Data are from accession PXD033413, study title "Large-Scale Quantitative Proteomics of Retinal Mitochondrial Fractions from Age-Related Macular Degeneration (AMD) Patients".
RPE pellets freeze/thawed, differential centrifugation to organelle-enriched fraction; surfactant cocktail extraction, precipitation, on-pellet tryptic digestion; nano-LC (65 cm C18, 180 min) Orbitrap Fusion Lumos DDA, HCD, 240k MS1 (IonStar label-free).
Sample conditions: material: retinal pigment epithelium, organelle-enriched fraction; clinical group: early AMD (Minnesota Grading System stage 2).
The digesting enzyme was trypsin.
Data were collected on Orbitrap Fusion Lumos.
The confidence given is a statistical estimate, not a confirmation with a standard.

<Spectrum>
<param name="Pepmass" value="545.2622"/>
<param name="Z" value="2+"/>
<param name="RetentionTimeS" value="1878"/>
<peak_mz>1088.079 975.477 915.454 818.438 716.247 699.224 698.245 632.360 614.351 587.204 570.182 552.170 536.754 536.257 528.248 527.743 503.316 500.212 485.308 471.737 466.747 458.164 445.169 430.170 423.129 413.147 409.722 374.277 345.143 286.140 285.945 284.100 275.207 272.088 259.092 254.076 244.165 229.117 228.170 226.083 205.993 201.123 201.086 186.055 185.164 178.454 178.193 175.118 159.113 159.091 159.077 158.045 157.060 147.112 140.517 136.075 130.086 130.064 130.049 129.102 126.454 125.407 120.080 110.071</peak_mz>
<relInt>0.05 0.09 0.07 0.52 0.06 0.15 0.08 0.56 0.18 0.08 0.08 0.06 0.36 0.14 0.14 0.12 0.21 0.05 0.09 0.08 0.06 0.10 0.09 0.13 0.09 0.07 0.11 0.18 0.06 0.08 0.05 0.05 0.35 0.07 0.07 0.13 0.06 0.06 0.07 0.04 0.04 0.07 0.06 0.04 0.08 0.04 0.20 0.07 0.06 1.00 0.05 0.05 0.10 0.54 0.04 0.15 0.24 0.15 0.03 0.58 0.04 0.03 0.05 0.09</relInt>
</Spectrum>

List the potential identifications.
#1 [+27.9949]-ENWEEVKK (fairly high)

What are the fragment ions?
129.102 is y1-H2O; 130.049 is a1; 130.086 is y1-NH3; 147.112 is y1; 158.045 is b1; 159.091 is imm. W; 201.123 is int EV-CO; 228.170 is int VK; 229.117 is int EV; 254.076 is b2-H2O; 259.092 is int EE; 272.088 is b2; 275.207 is y2; 374.277 is y3; 409.722 is y6²⁺; 430.170 is a3; 445.169 is int WEE; 458.164 is b3; 466.747 is y7²⁺; 485.308 is y4-H2O; 503.316 is y4; 536.257 is parent-H2O²⁺; 536.754 is parent-NH3²⁺; 570.182 is b4-NH3; 587.204 is b4; 614.351 is y5-H2O; 632.360 is y5; 698.245 is b5-H2O; 699.224 is b5-NH3; 716.247 is b5; 818.438 is y6; 915.454 is y7-NH3

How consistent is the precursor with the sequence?
A theoretical m/z of 545.2642 puts the error at -3.7 ppm.